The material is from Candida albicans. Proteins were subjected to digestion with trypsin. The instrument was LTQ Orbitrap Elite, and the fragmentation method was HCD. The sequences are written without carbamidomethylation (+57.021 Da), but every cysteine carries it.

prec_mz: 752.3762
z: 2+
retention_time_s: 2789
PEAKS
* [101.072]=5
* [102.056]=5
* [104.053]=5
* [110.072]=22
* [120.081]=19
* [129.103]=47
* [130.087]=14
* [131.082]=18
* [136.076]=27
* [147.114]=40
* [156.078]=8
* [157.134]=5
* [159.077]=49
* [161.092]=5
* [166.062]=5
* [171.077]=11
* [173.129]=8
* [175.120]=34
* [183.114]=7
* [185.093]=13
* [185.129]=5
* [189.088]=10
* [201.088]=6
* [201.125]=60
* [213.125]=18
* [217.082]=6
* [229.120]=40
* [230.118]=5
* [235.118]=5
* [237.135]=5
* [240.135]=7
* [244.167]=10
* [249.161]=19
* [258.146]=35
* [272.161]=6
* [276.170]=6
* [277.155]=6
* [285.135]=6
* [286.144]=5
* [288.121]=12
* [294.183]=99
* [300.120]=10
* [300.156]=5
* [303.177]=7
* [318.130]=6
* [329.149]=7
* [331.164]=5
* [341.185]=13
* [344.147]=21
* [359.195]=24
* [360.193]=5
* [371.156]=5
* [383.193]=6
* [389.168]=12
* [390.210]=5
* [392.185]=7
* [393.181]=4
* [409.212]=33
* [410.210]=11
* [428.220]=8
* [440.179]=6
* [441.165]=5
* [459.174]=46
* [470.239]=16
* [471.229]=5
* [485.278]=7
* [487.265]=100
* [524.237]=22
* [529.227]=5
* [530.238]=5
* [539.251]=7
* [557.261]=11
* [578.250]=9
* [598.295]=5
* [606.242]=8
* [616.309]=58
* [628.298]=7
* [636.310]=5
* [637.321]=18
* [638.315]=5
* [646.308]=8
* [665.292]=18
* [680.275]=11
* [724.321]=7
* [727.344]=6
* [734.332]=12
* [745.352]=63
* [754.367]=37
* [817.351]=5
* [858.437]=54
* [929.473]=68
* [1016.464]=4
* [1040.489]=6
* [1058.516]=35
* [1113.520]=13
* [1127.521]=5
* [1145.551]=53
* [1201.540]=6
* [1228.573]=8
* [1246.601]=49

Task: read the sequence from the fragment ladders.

The neutral mass is 1502.738 Da for the 2+ precursor at m/z 752.3762.

Take water plus a proton (19.018) as the start and read the y series from the C-terminus:
y1 175.120: +156.102 = R
y2 303.177: +128.057 = Q
y3 390.210: +87.033 = S
y4 487.265: +97.055 = P
y5 616.309: +129.044 = E
y6 745.352: +129.043 = E
y7 858.437: +113.085 = L/I
y8 929.473: +71.036 = A
y9 1058.516: +129.043 = E
y10 1145.551: +87.035 = S
y11 1246.601: +101.050 = T
Interval from the last y ion to the full peptide (MH+): 257.14 = a mass that would fit E + K, or R + T

Series: b; read from: N-terminus; start: a proton (1.007):
b2 159.077: +158.070 = a mass that would fit A + S, or G + T
b3 258.146: +99.069 = V
b4 359.195: +101.049 = T
b ion 646.308: +287.113 = a mass that would fit T + W

From these steps alone: <158.070>VTSEALEEPSQR. Each L may be isoleucine.

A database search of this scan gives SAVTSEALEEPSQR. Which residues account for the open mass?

158.070: SA, 158.069 by calculation
Total: 1502.721 Da calculated, 1502.738 Da from the precursor.

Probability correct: 90%
Peaks accounted for: 175.120 -> y1 | 303.177 -> y2 | 390.210 -> y3 | 487.265 -> y4 | 616.309 -> y5 | 745.352 -> y6 | 858.437 -> y7 | 929.473 -> y8 | 1058.516 -> y9 | 1145.551 -> y10 | 1246.601 -> y11 | 159.077 -> b2 | 258.146 -> b3 | 359.195 -> b4 | 646.308 -> b7 | 470.239 -> y4-NH3 | 598.295 -> y5-H2O | 727.344 -> y6-H2O | 240.135 -> b3-H2O | 341.185 -> b4-H2O | 428.220 -> b5-H2O | 557.261 -> b6-H2O | 628.298 -> b7-H2O | 131.082 -> a2 | 157.134 -> int(AL-CO) | 161.092 -> int(TS-CO) | 171.077 -> int(TS-H2O) | 173.129 -> int(VT-CO) | 183.114 -> int(VT-H2O) | 185.093 -> int(PS) | 185.129 -> int(AL) | 189.088 -> int(TS) | 201.088 -> int(EA) | 201.125 -> int(VT) | 217.082 -> int(SE) | 272.161 -> int(AVT) | 288.121 -> int(SEA) | 300.120 -> int(TSE-H2O) | 318.130 -> int(TSE) | 389.168 -> int(TSEA) | 101.072 -> imm. Q | 102.056 -> imm. E